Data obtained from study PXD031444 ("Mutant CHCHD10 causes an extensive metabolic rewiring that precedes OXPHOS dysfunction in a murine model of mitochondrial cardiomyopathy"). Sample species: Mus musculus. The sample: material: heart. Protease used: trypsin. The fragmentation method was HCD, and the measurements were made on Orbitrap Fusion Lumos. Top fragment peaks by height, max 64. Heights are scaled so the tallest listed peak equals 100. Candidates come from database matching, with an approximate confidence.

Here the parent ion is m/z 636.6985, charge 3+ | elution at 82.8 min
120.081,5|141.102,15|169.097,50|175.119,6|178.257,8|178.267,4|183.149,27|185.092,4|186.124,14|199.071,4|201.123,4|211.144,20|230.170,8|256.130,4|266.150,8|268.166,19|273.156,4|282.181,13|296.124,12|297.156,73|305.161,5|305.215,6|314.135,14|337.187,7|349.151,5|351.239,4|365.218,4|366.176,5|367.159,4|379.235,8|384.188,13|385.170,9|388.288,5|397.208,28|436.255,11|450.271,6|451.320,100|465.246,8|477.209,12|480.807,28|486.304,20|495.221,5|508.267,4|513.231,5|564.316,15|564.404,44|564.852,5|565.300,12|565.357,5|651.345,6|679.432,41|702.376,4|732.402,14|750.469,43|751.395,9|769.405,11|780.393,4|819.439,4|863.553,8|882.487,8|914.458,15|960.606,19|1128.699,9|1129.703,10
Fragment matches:
451.320: y(1) +K(tmtpro)
564.404: y(2) +L
679.432: y(3) +D
750.469: y(4) +A
863.553: y(5) +L
960.606: y(6) +P
480.807: y(6)++
1128.699: y(8) +PA
564.852: y(8)++
314.135: b(3) +(ac)-SSP
385.170: b(4) +A
513.231: b(5) +Q
780.393: b(8) +PAV
199.071: b(2)-H2O
296.124: b(3)-H2O
367.159: b(4)-H2O
495.221: b(5)-H2O
256.130: int SPA
266.150: int PAP
268.166: int PAV
282.181: int APL
297.156: int PAQ
365.218: int PAVP
379.235: int PAPL
384.188: int SPAQ
397.208: int PLAD
436.255: int PAVPA
450.271: int PAPLA
465.246: int PAQPA
564.316: int PAQPAV
565.300: int PAPLAD
305.215: whole tag
565.357: y(8)++ isotope
1129.703: y(8) isotope
Candidate: (ac)-SSPAQPAVPAPLADLK(tmtpro), probability 99%
Formula: C80[13C]7H143N19[15N]2O26
Share of listed intensity explained: 66%
Bonds covered: 10 of 15
Measured neutral mass: 1907.074 Da
Residues whose order the peaks leave open: S1-P3, P6-V8, P9-A10